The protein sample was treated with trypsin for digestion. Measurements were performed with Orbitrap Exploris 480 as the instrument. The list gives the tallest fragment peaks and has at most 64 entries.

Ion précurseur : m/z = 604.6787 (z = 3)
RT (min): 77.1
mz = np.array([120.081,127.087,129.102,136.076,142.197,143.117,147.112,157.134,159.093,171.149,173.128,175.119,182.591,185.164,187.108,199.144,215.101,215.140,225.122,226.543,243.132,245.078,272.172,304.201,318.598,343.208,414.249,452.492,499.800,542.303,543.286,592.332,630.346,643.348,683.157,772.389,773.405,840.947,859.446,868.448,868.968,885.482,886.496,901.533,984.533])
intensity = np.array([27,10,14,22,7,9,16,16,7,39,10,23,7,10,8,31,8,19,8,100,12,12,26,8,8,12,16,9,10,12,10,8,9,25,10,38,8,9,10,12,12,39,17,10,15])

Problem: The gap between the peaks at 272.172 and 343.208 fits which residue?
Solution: Spacing 71.036 -> alanine (A), residue mass 71.037.

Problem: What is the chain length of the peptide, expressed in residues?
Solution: 18 residues.

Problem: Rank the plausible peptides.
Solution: VVITSSVAAVLETQAAPR (high)

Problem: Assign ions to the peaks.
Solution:
171.149 → a_2
885.482 → y_8
772.389 → y_7
199.144 → b_2
272.172 → y_2
643.348 → y_6
175.119 → y_1
414.249 → y_4
984.533 → y_9
542.303 → y_5
868.448 → y_8-NH3
343.208 → y_3

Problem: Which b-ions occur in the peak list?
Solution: b2.

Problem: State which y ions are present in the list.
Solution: y1, y2, y3, y4, y5, y6, y7, y8 and y9.

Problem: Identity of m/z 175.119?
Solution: m/z 175.119 is identified as y_1, representing the last residue (R), charge 1+.

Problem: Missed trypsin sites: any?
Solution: There are none.